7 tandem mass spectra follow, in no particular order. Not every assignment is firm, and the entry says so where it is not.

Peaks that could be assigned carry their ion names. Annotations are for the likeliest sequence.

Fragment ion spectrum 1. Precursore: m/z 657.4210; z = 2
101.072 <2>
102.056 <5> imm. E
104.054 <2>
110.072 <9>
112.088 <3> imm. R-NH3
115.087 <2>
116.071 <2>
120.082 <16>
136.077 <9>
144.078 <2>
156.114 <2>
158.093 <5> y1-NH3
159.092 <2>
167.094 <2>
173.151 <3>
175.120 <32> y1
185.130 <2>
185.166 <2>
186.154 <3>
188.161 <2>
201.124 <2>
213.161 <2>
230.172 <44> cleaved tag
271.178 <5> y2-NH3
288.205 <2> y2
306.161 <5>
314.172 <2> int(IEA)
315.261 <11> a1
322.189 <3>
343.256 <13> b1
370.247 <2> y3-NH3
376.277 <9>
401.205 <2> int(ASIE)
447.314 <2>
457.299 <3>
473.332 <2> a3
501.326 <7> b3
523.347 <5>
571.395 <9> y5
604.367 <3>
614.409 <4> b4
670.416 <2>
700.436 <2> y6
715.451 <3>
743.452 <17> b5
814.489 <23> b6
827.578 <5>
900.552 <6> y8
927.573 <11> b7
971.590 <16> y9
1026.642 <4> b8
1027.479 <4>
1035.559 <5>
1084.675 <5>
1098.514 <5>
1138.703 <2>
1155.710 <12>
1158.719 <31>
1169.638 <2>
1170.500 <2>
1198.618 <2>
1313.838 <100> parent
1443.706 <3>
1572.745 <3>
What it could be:
1. [TMT6plex]-IASIEAIVLR: secure, 99%
Monoisotopic mass: 1312.8281 Da | Precursor mass error: -0.5 ppm | Bonds covered: 9 of 9 | Organism: Cupriavidus necator

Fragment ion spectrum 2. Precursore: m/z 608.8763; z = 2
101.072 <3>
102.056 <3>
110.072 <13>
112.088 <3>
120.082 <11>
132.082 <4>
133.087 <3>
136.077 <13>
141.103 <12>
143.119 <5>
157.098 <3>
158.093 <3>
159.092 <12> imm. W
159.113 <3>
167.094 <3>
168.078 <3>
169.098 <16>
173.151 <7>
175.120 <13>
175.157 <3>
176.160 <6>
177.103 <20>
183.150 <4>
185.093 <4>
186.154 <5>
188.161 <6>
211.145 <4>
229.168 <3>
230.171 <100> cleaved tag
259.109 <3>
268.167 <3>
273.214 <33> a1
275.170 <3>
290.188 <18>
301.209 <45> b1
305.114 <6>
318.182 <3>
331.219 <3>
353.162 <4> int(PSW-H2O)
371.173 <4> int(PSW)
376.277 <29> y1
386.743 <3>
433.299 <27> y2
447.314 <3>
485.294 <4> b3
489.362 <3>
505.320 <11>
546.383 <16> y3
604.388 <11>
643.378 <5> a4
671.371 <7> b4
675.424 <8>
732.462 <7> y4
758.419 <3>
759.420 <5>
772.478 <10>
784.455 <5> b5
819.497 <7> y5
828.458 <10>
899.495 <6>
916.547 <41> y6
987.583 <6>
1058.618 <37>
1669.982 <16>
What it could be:
1. [TMT6plex]-APSWLGK[TMT6plex]: secure, 99%
Monoisotopic mass: 1215.7381 Da | Precursor mass error: -0.1 ppm | Bonds covered: 6 of 6 | Organism: Cupriavidus necator

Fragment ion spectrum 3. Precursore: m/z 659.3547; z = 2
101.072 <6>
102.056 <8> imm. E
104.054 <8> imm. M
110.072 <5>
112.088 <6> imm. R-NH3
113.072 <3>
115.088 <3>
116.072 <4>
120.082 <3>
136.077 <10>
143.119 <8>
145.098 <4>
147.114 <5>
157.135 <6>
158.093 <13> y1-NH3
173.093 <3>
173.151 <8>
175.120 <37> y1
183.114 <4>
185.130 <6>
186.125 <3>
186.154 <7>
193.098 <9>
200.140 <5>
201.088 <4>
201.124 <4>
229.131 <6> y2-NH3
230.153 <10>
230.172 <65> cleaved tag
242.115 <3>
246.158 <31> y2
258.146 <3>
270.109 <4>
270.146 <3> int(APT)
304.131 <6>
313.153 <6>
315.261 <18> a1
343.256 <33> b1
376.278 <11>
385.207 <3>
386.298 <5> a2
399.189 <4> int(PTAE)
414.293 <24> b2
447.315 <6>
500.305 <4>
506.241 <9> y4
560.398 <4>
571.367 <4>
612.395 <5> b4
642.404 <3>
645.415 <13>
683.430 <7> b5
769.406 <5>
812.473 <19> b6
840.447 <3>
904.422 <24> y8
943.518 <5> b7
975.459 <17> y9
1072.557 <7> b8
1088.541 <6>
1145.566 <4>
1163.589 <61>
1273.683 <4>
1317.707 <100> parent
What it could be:
1. [TMT6plex]-LAPTAEMEAR: secure, 99%
Monoisotopic mass: 1316.6961 Da | Precursor mass error: -1.0 ppm | Bonds covered: 8 of 9 | Organism: Cupriavidus necator

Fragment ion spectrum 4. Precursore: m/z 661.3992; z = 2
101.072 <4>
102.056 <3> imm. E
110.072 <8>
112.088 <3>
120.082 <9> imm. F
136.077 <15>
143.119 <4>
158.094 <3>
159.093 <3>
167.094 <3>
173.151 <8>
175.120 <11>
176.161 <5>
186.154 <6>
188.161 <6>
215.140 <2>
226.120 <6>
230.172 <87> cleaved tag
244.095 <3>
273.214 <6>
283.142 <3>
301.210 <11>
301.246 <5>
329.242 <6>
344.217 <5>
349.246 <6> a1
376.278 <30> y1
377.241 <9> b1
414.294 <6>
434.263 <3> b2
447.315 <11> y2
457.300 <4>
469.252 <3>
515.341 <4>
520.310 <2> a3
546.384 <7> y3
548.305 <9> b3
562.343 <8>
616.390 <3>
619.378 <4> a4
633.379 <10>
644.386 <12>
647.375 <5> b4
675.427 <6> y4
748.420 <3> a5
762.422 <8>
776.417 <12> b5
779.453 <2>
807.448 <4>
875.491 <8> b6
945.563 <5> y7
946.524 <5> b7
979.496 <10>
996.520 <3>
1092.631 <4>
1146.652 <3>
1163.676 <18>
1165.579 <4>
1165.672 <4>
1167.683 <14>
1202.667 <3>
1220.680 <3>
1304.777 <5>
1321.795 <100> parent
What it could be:
1. [TMT6plex]-FGNVEVAK[TMT6plex]: secure, 99%
Monoisotopic mass: 1320.7807 Da | Precursor mass error: +2.4 ppm | Bonds covered: 7 of 7 | Organism: Cupriavidus necator

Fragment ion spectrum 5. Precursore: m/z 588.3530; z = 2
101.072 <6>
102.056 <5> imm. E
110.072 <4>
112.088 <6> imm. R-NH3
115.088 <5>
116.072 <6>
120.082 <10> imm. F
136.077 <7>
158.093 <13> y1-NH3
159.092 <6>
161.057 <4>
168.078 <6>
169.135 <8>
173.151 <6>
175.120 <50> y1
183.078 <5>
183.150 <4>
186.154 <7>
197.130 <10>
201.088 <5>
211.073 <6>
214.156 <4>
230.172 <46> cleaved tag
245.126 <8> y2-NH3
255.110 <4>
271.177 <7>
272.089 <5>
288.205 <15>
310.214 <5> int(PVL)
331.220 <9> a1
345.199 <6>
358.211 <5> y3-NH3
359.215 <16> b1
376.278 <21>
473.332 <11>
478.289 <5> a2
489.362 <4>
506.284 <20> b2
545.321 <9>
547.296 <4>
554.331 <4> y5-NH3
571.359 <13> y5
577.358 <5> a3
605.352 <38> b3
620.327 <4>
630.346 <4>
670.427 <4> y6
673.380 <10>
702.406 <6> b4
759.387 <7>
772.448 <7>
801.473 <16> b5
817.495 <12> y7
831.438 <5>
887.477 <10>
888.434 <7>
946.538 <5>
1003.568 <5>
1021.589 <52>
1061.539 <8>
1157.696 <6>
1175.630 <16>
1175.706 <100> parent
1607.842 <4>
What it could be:
1. [TMT6plex]-EFVPVLSR: secure, 98%
Monoisotopic mass: 1174.6913 Da | Precursor mass error: +0.1 ppm | Bonds covered: 6 of 7 | Organism: Cupriavidus necator

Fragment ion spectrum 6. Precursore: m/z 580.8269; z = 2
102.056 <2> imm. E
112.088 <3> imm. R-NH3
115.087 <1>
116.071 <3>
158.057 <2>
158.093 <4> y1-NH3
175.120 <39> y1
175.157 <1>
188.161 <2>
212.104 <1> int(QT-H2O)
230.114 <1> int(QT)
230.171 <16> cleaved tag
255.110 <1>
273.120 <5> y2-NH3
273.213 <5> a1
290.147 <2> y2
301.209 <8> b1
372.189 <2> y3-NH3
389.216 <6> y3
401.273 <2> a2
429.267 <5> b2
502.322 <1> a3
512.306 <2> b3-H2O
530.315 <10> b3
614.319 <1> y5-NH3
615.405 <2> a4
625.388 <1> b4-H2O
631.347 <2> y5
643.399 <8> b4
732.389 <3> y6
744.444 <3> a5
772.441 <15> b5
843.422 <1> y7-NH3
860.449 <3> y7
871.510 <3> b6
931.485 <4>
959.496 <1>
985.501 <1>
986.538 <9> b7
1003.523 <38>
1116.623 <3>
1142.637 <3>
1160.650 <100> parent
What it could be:
1. [TMT6plex]-AQTLEVDR: secure, 99%
Monoisotopic mass: 1159.6400 Da | Precursor mass error: -0.6 ppm | Bonds covered: 7 of 7 | Organism: Cupriavidus necator

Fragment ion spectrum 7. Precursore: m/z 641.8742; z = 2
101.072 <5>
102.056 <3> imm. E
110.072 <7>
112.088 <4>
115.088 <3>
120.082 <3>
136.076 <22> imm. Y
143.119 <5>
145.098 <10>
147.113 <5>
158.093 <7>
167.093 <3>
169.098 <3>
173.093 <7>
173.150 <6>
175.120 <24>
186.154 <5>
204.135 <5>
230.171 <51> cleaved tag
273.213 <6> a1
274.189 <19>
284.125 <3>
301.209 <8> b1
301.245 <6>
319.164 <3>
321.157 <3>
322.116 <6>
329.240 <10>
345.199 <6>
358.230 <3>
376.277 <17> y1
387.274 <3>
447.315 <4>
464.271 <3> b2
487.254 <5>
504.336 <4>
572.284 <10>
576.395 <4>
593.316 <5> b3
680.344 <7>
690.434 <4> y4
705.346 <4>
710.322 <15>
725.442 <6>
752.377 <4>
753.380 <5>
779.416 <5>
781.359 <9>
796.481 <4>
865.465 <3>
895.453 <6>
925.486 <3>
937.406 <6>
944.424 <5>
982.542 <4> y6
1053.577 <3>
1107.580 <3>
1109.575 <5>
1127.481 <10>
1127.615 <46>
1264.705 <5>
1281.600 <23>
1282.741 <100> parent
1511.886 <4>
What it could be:
1. [TMT6plex]-AYEINSK[TMT6plex]: favoured, 75%
2. none of these: outside chance, 25%

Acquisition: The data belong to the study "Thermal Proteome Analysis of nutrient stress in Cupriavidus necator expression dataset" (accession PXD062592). Sample from Cupriavidus necator H16. The study examines how Cupriavidus necator H16 responds to nitrogen limitation, which induces PHA bioplastic production. Cells were grown 48 h in minimal gluconate medium with full or limited ammonium. They were compared by expression proteomics and by TMT-labelled thermal proteome profiling of intact cells across a heat gradient. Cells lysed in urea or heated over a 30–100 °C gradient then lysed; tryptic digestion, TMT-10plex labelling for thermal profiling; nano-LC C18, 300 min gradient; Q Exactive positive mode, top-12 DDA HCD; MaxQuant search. The digestion used trypsin. The mass spectrometer used for acquisition was Q Exactive. These are deconvoluted peaks, so an ion of higher charge, the precursor included, can appear at its 1+ m/z.